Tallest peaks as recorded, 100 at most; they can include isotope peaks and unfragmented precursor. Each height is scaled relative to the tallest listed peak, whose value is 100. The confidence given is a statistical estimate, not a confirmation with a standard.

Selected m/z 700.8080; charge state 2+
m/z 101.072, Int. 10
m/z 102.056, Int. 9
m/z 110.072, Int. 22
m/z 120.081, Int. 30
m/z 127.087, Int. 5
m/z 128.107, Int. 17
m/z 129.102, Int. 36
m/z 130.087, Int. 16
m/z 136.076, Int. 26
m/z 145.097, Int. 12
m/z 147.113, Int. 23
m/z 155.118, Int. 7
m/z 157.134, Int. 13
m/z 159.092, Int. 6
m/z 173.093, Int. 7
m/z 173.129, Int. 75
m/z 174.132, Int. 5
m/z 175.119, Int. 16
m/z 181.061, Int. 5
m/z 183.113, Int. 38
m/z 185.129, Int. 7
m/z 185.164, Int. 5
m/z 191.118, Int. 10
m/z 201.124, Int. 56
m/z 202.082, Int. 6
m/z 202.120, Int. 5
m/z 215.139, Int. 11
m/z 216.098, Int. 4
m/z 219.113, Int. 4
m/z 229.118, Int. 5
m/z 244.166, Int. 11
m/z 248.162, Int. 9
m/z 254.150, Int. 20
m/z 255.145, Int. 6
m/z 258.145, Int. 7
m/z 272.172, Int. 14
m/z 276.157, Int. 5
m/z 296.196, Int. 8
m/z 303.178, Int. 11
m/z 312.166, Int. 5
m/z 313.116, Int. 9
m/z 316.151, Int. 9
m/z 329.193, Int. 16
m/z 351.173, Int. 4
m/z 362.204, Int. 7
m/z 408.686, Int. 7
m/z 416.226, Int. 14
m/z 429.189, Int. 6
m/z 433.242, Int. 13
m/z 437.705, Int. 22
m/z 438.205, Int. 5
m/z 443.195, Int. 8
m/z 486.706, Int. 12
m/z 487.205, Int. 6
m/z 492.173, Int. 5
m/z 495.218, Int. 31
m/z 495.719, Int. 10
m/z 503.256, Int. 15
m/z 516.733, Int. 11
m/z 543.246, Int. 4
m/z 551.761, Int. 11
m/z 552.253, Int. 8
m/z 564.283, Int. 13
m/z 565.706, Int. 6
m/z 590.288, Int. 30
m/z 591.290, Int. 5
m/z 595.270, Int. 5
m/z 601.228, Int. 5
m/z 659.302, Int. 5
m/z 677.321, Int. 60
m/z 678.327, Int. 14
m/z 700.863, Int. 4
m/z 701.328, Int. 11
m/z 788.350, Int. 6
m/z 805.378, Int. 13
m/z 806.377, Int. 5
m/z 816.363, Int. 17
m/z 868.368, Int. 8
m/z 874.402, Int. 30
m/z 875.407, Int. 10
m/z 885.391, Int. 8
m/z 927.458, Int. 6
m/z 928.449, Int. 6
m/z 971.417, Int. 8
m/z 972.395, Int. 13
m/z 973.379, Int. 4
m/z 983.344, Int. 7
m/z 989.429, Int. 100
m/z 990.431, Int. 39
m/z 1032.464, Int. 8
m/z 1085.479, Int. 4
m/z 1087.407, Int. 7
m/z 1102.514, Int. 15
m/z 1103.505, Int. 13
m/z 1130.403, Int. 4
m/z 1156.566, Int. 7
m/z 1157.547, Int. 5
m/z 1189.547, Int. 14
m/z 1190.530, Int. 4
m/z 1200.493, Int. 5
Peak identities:
175.12 y1+ +R
272.17 y2+ +P
329.19 y3+ +G
416.23 y4+ +S
503.26 y5+ +S
590.29 y6+ +S
677.32 y7+ +S
805.38 y8+ +Q
1087.41 y10+ +DS[+79.9663]
1200.49 y11+ +I
201.12 b2+ +LS
255.15 y2-NH3+
312.17 y3-NH3+
788.35 y8-NH3+
874.40 y9-H3PO4+
437.71 y9-H3PO4++
989.43 y10-H3PO4+
495.22 y10-H3PO4++
1102.51 y11-H3PO4+
551.76 y11-H3PO4++
1189.55 y12-H3PO4+
595.27 y12-H3PO4++
183.11 b2-H2O+
296.20 b3-H2O+
173.13 a2+
216.10 internal QS
229.12 internal ID
316.15 internal SID
101.07 immonium Q
174.13 a2+ isotope
438.21 y9-H3PO4++ isotope
495.72 y10-H3PO4++ isotope
591.29 y6+ isotope
678.33 y7+ isotope
806.38 y8+ isotope
875.41 y9-H3PO4+ isotope
990.43 y10-H3PO4+ isotope
Sequence: LSIDS[+79.9663]QSSSSGPR
P(correct): 99%
Modified residues: phosphorylation on S5; Organism: Homo sapiens; Precursor neutral mass: 1399.601 Da

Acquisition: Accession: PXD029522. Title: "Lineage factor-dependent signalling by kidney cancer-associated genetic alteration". The sample was sourced from Homo sapiens. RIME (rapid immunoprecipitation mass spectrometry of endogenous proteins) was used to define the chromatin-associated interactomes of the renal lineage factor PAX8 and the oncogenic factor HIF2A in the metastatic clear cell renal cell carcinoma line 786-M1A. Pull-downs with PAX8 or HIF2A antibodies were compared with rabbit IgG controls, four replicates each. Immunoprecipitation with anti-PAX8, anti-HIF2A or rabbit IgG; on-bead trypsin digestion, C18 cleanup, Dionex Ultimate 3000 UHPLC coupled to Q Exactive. Sample details: material: cells; health: clear cell renal cell carcinoma; treatment: anti-PAX8 pull-down. Peptides were generated by digestion with trypsin. The instrument in this experiment was Q Exactive; ions were fragmented by HCD.